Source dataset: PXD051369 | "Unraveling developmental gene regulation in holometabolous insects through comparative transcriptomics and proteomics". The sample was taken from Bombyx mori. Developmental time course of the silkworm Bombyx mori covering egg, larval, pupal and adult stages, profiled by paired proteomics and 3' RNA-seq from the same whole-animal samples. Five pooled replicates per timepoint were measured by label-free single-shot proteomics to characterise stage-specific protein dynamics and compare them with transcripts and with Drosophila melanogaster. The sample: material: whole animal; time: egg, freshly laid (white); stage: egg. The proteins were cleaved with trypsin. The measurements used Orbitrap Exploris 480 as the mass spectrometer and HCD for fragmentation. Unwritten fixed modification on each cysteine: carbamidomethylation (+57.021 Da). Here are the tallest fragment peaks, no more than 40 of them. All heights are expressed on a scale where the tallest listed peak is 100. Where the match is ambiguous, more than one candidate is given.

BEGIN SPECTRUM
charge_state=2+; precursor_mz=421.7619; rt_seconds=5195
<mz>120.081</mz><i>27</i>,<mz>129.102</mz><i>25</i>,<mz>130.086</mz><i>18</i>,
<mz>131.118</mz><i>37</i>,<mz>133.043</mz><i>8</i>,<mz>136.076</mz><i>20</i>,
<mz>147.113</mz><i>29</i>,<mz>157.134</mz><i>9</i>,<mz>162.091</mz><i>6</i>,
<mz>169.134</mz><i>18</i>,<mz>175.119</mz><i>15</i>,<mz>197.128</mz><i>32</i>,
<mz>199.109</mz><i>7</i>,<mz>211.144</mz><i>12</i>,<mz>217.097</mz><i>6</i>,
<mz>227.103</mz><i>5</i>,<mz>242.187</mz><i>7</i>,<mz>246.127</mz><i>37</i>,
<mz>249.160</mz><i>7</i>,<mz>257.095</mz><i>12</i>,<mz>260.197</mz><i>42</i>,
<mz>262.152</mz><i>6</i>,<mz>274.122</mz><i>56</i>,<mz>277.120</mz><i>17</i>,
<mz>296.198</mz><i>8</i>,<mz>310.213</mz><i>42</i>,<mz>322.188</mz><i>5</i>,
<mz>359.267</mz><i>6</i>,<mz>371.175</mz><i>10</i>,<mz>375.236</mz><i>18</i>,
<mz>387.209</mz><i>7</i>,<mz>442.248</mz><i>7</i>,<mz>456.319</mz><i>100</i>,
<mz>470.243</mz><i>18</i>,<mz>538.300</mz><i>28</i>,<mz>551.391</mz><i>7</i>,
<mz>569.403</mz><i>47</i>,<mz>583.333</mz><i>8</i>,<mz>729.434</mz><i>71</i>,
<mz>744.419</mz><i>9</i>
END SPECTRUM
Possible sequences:
* ICLPVLK, confident, 99%
Error: -0.4 ppm | Explained intensity: 70% | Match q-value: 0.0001 | Protein match: Hydroxysteroid dehydrogenase-like protein 2 (732974, A0A8R2GCJ9) | Observed mass: 841.509 Da
Assignments: y1 147.11, y2 260.20, y3 359.27, y4 456.32, y5 569.40, y6 729.43, b2 274.12, b3 387.21, b5 583.33, y1-H2O 129.10, y1-NH3 130.09, y2-H2O 242.19, a2 246.13, int PV-CO 169.13, int PV 197.13, int LP 211.14, int LPV 310.21, int CLP 371.18, int CLPV 470.24, C(cam) immonium 133.04